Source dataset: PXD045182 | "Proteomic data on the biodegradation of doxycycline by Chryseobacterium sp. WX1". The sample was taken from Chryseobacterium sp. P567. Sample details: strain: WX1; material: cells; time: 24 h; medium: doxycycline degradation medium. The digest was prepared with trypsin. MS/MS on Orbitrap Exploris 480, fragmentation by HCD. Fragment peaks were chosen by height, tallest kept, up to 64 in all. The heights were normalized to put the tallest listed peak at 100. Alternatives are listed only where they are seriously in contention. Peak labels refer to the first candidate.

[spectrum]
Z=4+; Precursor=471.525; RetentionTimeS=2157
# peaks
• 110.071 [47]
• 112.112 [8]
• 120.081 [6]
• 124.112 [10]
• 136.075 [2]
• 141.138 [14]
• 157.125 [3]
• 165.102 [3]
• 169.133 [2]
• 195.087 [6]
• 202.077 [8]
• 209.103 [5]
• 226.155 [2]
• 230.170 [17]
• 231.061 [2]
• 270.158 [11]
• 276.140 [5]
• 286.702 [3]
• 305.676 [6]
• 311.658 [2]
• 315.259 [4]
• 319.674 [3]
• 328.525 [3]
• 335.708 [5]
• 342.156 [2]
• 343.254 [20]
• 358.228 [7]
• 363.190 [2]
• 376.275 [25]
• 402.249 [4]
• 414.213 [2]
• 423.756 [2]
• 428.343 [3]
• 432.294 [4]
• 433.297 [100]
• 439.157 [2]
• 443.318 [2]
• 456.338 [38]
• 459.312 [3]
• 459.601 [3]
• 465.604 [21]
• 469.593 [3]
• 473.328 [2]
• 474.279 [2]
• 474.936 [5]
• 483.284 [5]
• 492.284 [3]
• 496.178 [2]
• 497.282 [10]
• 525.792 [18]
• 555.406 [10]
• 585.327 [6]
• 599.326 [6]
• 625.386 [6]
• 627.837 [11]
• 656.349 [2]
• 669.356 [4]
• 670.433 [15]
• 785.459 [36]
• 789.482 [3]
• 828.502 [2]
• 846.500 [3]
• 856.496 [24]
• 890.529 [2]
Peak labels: 110.071 imm(H); 120.081 imm(F); 195.087 internal HG; 209.103 internal AH; 230.170 tag ion; 231.061 internal DD; 315.259 a1; 342.156 internal HGF; 343.254 b1; 376.275 y1; 428.343 a2; 433.297 y2; 439.157 internal DDAH; 456.338 b2; 497.282 b7²⁺; 525.792 b8²⁺; 555.406 b3; 599.326 b9²⁺; 627.837 b10²⁺; 669.356 b11²⁺; 670.433 b4; 785.459 b5; 828.502 a6; 856.496 b6; 890.529 y7
Proposed sequence: (+229.16)-LLVDDAHGFGT(-18.01)LGK(+229.16) [strong, 90%]
Modifications: a TMT 6/10/11-plex tag on the N-terminus, dehydration on T11 and a TMT 6/10/11-plex tag on K14 | Monoisotopic mass: 1882.0718 Da | Share of listed intensity explained: 69% | Cleavages seen: 13 of 13 | Observed mass: 1882.071 Da | Residues the ladder does not order: none